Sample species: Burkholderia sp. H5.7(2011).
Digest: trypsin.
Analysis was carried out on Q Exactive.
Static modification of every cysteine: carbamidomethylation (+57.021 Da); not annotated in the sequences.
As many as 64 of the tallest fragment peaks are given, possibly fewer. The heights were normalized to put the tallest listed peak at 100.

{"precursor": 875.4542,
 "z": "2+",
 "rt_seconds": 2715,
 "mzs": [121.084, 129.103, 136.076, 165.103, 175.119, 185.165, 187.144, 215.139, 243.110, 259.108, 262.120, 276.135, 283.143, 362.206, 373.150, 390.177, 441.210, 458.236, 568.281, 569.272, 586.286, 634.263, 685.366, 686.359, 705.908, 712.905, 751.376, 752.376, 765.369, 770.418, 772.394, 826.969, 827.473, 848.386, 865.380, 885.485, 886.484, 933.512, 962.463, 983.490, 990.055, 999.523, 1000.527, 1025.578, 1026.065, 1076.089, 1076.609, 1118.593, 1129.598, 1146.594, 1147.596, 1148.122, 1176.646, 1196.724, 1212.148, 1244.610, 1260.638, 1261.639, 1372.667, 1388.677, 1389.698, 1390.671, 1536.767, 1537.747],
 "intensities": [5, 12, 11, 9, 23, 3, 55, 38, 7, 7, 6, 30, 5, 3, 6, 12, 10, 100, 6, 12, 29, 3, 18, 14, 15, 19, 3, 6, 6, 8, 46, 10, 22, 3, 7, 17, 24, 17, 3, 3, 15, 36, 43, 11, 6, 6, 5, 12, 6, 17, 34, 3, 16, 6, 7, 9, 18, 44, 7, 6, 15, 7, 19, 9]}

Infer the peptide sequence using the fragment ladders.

The precursor ion (m/z 875.4542, charge 2+) has a neutral mass of 1748.894 Da.

y series read C-terminus first; origin at water plus a proton (19.018):
y1 175.119: +156.101 = R
y ion 458.236: +283.117 = maybe P + W; order not shown
y ion 586.286: +128.050 = Q
y ion 685.366: +99.080 = V
y ion 772.394: +87.028 = S
y ion 885.485: +113.091 = L/I
y ion 999.523: +114.038 = N
y ion 1146.594: +147.071 = F
y ion 1260.638: +114.044 = N
y ion 1388.677: +128.039 = Q
What remains between the final y ion and the whole peptide (MH+)? 361.22 = an unresolved gap

b series (read from the N-terminus; start 1.007, a proton):
b2 215.139: +214.132 = maybe L/I + T; order not shown
b3 362.206: +147.067 = F
b ion 751.376: +389.170 = an unresolved gap
b ion 1389.698: +638.322 = an unresolved gap
Difference between MH+ less water and the last b ion: 342.19 = maybe R + W; order not shown

b 1389.698 plus y 458.236 differs from the neutral mass plus two protons by 97.03 = P
b 1389.698 plus y 175.119 differs from the neutral mass plus two protons by 186.09 = maybe W, or S + V; order not shown

Sequence with mass gaps: (214.132 Da)FQNFNLSVQP(186.09 Da)R. I and L are not distinguished.

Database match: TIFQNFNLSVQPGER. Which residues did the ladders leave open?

214.132 Da is TI, whose residues add up to 214.132.
186.09 Da is GE, whose residues add up to 186.064.
Peptide mass: 1748.885 Da (calculated).

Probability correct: 0.99
Fragment ions: y1 175.12; a2 187.14; b2 215.14; int QN 243.11; int NF 262.12; int FQ 276.14; b3 362.21; int FQN 390.18; y4-NH3 441.21; y4 458.24; y5-H2O 568.28; y5-NH3 569.27; y5 586.29; y6 685.37; b6 751.38; y7 772.39; b7-NH3 848.39; y8 885.49; y9 999.52; y9 13C 1000.53; y10 1146.59; b10-NH3 1147.60; y11 1260.64; b12-NH3 1372.67; y12 1388.68; b12 1389.70